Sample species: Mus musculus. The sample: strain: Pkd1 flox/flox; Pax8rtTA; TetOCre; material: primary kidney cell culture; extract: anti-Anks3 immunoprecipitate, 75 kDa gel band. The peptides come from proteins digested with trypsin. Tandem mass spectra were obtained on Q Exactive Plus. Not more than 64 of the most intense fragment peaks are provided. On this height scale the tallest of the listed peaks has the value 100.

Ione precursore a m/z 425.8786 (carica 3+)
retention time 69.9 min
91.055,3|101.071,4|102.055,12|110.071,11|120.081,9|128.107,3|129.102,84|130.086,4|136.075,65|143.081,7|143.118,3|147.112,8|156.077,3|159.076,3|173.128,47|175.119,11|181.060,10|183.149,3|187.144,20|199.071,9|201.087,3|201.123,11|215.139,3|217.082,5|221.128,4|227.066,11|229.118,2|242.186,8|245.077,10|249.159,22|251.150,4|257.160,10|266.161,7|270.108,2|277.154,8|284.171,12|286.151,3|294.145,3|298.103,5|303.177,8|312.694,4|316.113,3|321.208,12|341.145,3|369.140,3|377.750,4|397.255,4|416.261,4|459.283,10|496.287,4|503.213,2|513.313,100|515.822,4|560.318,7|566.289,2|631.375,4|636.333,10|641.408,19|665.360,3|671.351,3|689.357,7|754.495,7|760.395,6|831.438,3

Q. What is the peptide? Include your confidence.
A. SLEDAAEYIHK (near certain, 99%)

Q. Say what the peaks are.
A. E immonium 102.055, H immonium 110.071, y1-H2O 129.102, y1-NH3 130.086, Y immonium 136.075, y1 147.112, a2 173.128, b2 201.123, y2-H2O 266.161, y2 284.171, internal EDA-H2O 298.103, internal EDA 316.113, y3 397.255, y4 560.318, y5-H2O 671.351, y5 689.357, y6 760.395, y7 831.438
Likely co-fragmented peptide: EDLYLKPIQR (3+, m/z 425.58): y1 175.119, b2 245.077, y2 303.177, y3 416.261, y4 513.313, y5 641.408, y6 754.495